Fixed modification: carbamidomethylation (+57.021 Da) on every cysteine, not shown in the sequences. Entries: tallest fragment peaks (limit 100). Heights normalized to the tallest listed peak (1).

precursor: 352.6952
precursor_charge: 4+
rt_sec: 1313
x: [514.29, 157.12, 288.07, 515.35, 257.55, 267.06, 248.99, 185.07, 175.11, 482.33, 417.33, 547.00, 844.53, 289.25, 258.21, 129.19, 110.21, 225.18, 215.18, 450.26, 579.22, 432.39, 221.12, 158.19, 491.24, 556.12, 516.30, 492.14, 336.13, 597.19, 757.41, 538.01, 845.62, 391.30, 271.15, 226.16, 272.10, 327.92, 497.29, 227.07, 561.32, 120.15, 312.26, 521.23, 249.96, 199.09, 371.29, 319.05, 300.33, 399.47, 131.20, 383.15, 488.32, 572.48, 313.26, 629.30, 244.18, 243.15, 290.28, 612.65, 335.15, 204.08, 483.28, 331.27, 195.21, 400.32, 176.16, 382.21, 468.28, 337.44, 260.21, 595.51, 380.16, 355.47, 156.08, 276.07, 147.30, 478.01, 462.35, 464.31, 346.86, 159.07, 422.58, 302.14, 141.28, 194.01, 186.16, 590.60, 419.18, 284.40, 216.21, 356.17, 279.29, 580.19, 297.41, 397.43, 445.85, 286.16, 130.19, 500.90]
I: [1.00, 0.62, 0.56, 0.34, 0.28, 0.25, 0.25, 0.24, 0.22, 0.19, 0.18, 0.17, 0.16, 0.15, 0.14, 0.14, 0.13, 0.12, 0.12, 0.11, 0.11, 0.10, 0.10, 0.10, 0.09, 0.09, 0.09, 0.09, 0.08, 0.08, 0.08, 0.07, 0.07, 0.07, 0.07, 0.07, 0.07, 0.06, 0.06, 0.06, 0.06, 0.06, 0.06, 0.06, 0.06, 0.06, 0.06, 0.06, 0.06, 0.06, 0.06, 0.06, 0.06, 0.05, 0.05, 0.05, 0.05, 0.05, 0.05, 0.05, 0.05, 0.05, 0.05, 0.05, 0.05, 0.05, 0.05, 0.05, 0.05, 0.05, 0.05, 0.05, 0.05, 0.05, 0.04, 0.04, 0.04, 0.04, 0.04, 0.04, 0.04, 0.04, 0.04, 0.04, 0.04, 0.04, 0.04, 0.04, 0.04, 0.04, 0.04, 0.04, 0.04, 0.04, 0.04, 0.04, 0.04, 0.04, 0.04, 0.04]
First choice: IALEHSKDPEIR [99%]
Modified residues: none | Formula: C61H102N18O20 | Precursor mass error: -0.1 ppm | Bonds covered: 11 of 11 | Precursor neutral mass: 1406.752 Da | Stretches of unproven order: none
Fragment assignments: y1 (175.11); y2 (288.07); y3 (417.33); y4 (514.29); y4^2 (257.55); y5 (629.30); y6 (757.41); y7 (844.53); y8^2 (491.24); y9^2 (556.12); y11^3 (432.39); b2 (185.07); y8-H2O^2 (482.33); y9-H2O^2 (547.00); a2 or y1-H2O (157.12); Imm-H (110.21); y4+i (515.35); y7+i (845.62)

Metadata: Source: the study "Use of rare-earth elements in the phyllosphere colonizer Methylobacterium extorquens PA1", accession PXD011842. In terms of species, the sample is from Methylorubrum extorquens PA1. The sample: strain: PA1; material: bacterial cells. Proteins were subjected to digestion with trypsin. The instrument in this experiment was Orbitrap Fusion; ions were fragmented by HCD. Fragment m/z values are accurate only to about 0.5.